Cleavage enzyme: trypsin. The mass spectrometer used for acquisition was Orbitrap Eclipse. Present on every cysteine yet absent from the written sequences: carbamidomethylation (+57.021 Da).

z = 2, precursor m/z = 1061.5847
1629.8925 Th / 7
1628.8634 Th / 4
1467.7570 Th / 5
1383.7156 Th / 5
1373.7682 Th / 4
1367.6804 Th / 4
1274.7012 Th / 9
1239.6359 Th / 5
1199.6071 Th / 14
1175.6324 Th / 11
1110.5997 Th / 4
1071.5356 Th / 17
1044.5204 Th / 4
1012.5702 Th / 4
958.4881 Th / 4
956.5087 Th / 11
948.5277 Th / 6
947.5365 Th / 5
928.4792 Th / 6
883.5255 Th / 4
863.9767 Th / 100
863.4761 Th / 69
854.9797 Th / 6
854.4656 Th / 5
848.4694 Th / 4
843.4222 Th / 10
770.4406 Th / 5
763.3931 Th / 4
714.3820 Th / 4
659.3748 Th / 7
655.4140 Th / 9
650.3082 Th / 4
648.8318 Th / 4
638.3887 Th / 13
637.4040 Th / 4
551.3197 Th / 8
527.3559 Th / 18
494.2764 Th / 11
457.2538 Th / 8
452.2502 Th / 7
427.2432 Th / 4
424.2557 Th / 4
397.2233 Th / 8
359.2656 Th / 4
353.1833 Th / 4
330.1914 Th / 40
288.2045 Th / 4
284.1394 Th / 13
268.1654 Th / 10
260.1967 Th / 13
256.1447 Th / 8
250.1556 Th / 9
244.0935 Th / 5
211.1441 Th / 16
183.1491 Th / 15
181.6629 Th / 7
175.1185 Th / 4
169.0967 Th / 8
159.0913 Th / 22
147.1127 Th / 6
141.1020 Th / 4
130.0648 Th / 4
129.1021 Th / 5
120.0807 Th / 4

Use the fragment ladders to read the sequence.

For precursor m/z 1061.5847 and charge 2+: neutral mass 2121.155 Da.

The y series is read from the C-terminus and starts from water plus a proton (19.018):
y1 147.1127: +128.0949 = K
y2 260.1967: +113.0840 = L/I
y3 359.2656: +99.0689 = V
y5 527.3559: +168.0903 = perhaps A + P (order unknown)
y6 655.4140: +128.0581 = Q
y7 770.4406: +115.0266 = D
y8 883.5255: +113.0849 = L/I
y9 1012.5702: +129.0447 = E
y10 1175.6324: +163.0622 = Y
y11 1274.7012: +99.0688 = V
y12 1373.7682: +99.0670 = V
What is left from the last y ion to MH+: 748.39 = a gap, not read here

Starting from a proton (1.007), the b series reads from the N-terminus:
b2 211.1441: +210.1368 = perhaps L/I + P (order unknown)
b3 397.2233: +186.0792 = W
b4 494.2764: +97.0531 = P
b(n) 848.4694: +354.1930 = a gap, not read here
b(n) 947.5365: +99.0671 = V
b(n) 1110.5997: +163.0632 = Y
b(n) 1239.6359: +129.0362 = E
b(n) 1467.7570: +228.1211 = perhaps D + L/I, or E + V (order unknown)

Between the cleavages of b 494.2764 and y 1373.7682, by the precursor mass: 255.12 = a gap, not read here

Reading, N- to C-terminus: [gap 210.1368]WP[gap 255.12]VVYELDQ[gap 168.0903]VLK (unresolved stretches are given as masses). L stands for leucine or isoleucine, which have the same mass.

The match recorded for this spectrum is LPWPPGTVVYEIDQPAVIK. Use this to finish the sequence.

Gap 210.1368 -> LP (210.137)
Gap 255.12 -> PGT (255.122)
Gap 168.0903 -> PA (168.090)
Total: 2121.151 Da calculated, 2121.155 Da from the precursor.

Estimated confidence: 99%
Peaks accounted for: {"y1-H2O": 129.1021, "int PA-CO": 141.1020, "y1": 147.1127, "W immonium": 159.0913, "int PA": 169.0967, "a2": 183.1491, "b2": 211.1441, "int DQ": 244.0935, "int PW-CO": 256.1447, "y2": 260.1967, "int PAV": 268.1654, "int PW": 284.1394, "int PPGT": 353.1833, "y3": 359.2656, "b3": 397.2233, "int PPGTV": 452.2502, "b4": 494.2764, "y5": 527.3559, "int PPGTVV": 551.3197, "y6-NH3": 638.3887, "y6": 655.4140, "y7": 770.4406, "b8": 848.4694, "y16-H2O 2+": 854.4656, "y16 2+": 863.4761, "y16 2+ isotope": 863.9767, "y8": 883.5255, "b9": 947.5365, "y17 2+": 956.5087, "y9": 1012.5702, "b10": 1110.5997, "y10": 1175.6324, "b11": 1239.6359, "y11": 1274.7012, "y12": 1373.7682, "b13": 1467.7570}